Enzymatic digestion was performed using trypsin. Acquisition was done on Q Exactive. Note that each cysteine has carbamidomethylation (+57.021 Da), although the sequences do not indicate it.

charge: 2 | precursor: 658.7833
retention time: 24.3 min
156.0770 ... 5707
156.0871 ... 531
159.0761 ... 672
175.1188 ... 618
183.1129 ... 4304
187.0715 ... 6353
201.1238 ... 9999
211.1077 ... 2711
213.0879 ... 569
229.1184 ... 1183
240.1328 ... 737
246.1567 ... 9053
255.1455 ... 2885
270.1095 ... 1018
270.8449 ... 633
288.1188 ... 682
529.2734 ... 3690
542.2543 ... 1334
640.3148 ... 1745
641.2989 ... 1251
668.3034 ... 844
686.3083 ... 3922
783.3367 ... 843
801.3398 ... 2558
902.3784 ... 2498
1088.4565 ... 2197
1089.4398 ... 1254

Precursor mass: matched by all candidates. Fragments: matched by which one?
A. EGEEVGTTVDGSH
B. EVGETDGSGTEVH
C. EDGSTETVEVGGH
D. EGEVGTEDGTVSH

EVGETDGSGTEVH, choice B. For the b and y ions, the match counts are 2 for A, 8 for B, 1 for C and 3 for D.

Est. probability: 99%
Peak assignments:
m/z 156.0770: y1
m/z 159.0761: internal-GT
m/z 187.0715: internal-GE
m/z 201.1238: a2
m/z 211.1077: b2-H2O
m/z 229.1184: b2
m/z 255.1455: y2
m/z 270.1095: internal-GET-H2O
m/z 288.1188: internal-GET
m/z 542.2543: y5
m/z 668.3034: y7-H2O
m/z 686.3083: y7
m/z 783.3367: y8-H2O
m/z 801.3398: y8
m/z 902.3784: y9
m/z 1088.4565: y11